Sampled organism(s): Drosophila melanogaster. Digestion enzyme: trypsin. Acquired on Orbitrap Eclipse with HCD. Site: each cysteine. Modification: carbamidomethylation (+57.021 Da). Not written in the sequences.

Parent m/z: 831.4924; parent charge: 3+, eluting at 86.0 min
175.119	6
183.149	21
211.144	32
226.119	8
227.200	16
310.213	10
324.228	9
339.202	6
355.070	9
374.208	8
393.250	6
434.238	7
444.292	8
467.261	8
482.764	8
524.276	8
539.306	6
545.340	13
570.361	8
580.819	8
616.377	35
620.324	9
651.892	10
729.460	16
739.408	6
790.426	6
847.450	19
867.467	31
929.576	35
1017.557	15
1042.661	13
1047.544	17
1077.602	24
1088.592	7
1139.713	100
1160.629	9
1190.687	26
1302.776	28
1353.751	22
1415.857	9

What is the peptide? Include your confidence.
SANKPQLQPLIYPLVTIATGVIR 99%

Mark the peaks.
1139.713 [y11], 929.576 [y9], 616.377 [y6], 211.144 [internal-PL], 867.467 [b8], 1302.776 [y12], 1190.687 [b11], 1077.602 [b10], 1353.751 [b12], 183.149 [internal-PL-28], 729.460 [y7], 545.340 [y5], 1042.661 [y10], 310.213 [internal-PLV], 651.892 [y12(2+)], 1415.857 [y13], 324.228 [internal-PLI], 226.119 [internal-PQ], 374.208 [internal-IYP], 467.261 [internal-PQLQ], 444.292 [y4], 482.764 [b9(2+)], 570.361 [y11(2+)], 434.238 [b8(2+)], 539.306 [b10(2+)], 339.202 [internal-PQL], 739.408 [b7], 175.119 [y1]

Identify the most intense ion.
mz=1139.713; ion=y11; description=the last 11 residues (PLVTIATGVIR), charge 1+